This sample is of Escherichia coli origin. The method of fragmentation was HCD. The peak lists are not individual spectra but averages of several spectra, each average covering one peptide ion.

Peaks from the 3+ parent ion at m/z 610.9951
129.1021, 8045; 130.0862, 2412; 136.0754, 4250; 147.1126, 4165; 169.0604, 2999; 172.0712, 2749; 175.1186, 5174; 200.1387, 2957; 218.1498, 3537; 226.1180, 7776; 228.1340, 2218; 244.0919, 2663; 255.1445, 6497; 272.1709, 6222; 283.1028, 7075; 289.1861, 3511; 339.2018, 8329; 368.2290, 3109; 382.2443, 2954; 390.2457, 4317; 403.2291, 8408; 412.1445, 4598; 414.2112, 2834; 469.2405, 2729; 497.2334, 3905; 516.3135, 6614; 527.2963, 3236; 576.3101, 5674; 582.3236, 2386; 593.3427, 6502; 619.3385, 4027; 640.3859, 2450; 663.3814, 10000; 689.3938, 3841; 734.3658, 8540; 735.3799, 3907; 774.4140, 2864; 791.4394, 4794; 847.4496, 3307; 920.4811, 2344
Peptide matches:
* FPLSLQQEAQIADSRK (0.90)
Elemental formula: C80H131N23O26
Matched intensity: 15%
Source protein: Phospho-2-dehydro-3-deoxyheptonate aldolase, Tyr-sensitive (aroF, P00888)
Protein positions: 27-42
Species: Escherichia coli
What each peak is: 129.1021 y1-H2O; 576.3101 y5; 390.2457 y3; 147.1126 y1; 689.3938 y6; 130.0862 y1-NH3